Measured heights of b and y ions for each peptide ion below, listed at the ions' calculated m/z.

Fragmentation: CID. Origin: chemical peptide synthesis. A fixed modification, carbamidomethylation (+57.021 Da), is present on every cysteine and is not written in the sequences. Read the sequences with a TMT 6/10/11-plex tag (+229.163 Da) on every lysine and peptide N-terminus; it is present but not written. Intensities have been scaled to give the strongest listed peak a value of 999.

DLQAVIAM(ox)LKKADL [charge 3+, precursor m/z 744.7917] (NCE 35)
657.377	500 [b4];
756.445	999 [b5];
940.567	999 [b7]

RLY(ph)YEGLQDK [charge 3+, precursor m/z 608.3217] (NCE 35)
193.639	30 [b1 2+];
246.155	10 [y2 2+];
250.181	30 [b2 2+];
310.184	80 [y3 2+];
366.726	30 [y4 2+];
371.696	110 [b3 2+];
376.276	819 [y1];
386.271	50 [b1];
395.237	10 [y5 2+];
453.228	180 [b4 2+];
491.303	819 [y2];
499.355	20 [b2];
517.749	390 [b5 2+];
541.290	10 [y7 2+];
546.260	500 [b6 2+];
602.802	140 [b7 2+];
619.361	639 [y3];
666.831	999 [b8 2+];
724.345	769 [b9 2+];
732.445	70 [y4];
742.385	40 [b3];
789.467	290 [y5];
905.448	60 [b4];
918.509	30 [y6];
1034.491	100 [b5];
1081.573	10 [y7];
1091.512	180 [b6];
1204.596	100 [b7]

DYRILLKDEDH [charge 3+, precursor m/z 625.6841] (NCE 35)
332.684	36 [b3 2+];
345.197	464 [b1];
400.146	36 [y3];
493.261	999 [y6 2+];
549.803	71 [y7 2+];
606.345	143 [y8 2+];
738.453	607 [b8 2+];
765.927	500 [y10 2+];
860.488	357 [b10 2+]

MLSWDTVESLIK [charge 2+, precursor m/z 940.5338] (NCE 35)
361.211	200 [b1];
376.276	320 [y1];
474.295	220 [b2];
489.360	190 [y2];
561.327	210 [b3];
602.444	110 [y3];
689.476	370 [y4];
747.406	80 [b4];
818.518	320 [y5];
862.433	999 [b5];
917.587	210 [y6];
963.481	170 [b6];
1018.635	789 [y7];
1062.549	200 [b7];
1133.661	300 [y8];
1191.592	340 [b8];
1278.624	150 [b9];
1319.741	240 [y9];
1391.708	100 [b10];
1406.773	350 [y10];
1504.792	260 [b11];
1519.857	190 [y11]

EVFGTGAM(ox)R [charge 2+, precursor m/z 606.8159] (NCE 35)
175.119	96 [y1];
322.154	41 [y2];
359.213	780 [b1];
393.191	14 [y3];
450.213	137 [y4];
458.281	999 [b2];
551.261	82 [y5];
662.371	150 [b4];
755.350	630 [y7];
763.419	342 [b5];
820.440	233 [b6];
854.419	575 [y8];
891.477	616 [b7];
1038.513	410 [b8]

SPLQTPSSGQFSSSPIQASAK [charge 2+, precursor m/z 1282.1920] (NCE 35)
376.276	110 [y1];
447.313	80 [y2];
527.339	100 [b3];
534.345	250 [y3];
605.382	210 [y4];
655.398	450 [b4];
676.375	10 [y11 2+];
733.441	180 [y5];
740.404	10 [y12 2+];
756.445	559 [b5];
846.525	20 [y6];
853.498	20 [b6];
904.473	70 [y16 2+];
940.530	50 [b7];
943.577	529 [y7];
1019.026	20 [y18 2+];
1027.562	80 [b8];
1030.609	230 [y8];
1075.568	10 [y19 2+];
1084.584	100 [b9];
1117.641	230 [y9];
1124.095	370 [y20 2+];
1204.673	300 [y10];
1212.642	150 [b10];
1351.742	230 [y11];
1359.711	200 [b11];
1446.743	130 [b12];
1479.800	60 [y12];
1533.775	120 [b13];
1536.822	250 [y13];
1620.807	260 [b14];
1623.854	120 [y14];
1710.886	50 [y15];
1807.939	999 [y16];
1830.943	110 [b16];
1908.986	190 [y17];
1959.002	150 [b17]

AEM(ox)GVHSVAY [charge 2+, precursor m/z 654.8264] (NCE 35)
253.118	10 [y2];
430.250	20 [b2];
439.219	60 [y4];
479.237	350 [b7 2+];
528.771	360 [b8 2+];
564.289	999 [b9 2+];
576.278	50 [y5];
577.285	20 [b3];
634.307	10 [b4];
733.375	140 [b5];
870.434	50 [b6]